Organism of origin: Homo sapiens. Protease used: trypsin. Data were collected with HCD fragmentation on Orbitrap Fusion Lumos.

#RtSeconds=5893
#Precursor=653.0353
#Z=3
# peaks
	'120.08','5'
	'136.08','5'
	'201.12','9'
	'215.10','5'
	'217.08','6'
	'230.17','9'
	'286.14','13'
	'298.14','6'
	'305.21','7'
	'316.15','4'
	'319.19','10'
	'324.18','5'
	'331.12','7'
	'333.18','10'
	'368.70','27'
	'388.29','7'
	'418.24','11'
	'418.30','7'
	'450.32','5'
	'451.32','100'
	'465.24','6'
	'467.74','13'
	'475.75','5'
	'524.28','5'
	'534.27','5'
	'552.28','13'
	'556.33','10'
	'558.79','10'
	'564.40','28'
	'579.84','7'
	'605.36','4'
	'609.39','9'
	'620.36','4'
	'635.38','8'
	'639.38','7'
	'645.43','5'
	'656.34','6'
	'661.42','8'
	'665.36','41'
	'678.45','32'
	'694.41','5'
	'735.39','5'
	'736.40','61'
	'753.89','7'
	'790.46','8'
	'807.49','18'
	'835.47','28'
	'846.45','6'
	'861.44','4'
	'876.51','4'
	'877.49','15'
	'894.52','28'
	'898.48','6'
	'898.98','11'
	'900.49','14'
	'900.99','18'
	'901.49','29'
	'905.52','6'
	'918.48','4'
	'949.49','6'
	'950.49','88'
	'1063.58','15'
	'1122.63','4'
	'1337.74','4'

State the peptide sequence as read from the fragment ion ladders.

The precursor ion (m/z 653.0353, charge 3+) has a neutral mass of 1956.084 Da.

The y series goes from the C-terminus, and its starting value is water plus a proton (19.018):
y1 451.32: +432.30 = K(+304.21)
y2 564.40: +113.08 = L/I
y3 678.45: +114.05 = N
y4 807.49: +129.04 = E
y5 894.52: +87.03 = S
y7 1122.63: +228.11 = maybe D + L/I, or E + V, or M + P; order not shown
From the last y ion up to MH+: 834.46 = an unresolved gap

In the b series, reading runs from the N-terminus and begins at a proton (1.007):
b1 465.24: +464.23 = C(+57.02) with the terminal +304.21
b2 552.28: +87.04 = S
b3 665.36: +113.08 = L/I
b4 736.40: +71.04 = A
b5 835.47: +99.07 = V
b6 950.49: +115.02 = D
b7 1063.58: +113.09 = L/I

Spectrum assigned to (+304.21)-C(+57.02)SIAVDISENLK(+304.21) (calc. 1956.085 Da). The ladders do not distinguish L from I.

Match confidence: confident
Fragment ions: internal-SI at 201.12 | internal-VD at 215.10 | internal-SE at 217.08 | internal-AVD at 286.14 | internal-DIS-H2O at 298.14 | intact tag at 305.21 | internal-DIS at 316.15 | internal-SEN at 331.12 | y1+ at 451.32 | b1+ at 465.24 | a2+ at 524.28 | b2-H2O+ at 534.27 | b2+ at 552.28 | y2+ at 564.40 | y3-NH3+ at 661.42 | b3+ at 665.36 | y3+ at 678.45 | y10-H2O++ at 694.41 | b4+ at 736.40 | y4-NH3+ at 790.46 | y4+ at 807.49 | b5+ at 835.47 | y5-H2O+ at 876.51 | y5-NH3+ at 877.49 | y5+ at 894.52 | b6+ at 950.49 | b7+ at 1063.58 | y7+ at 1122.63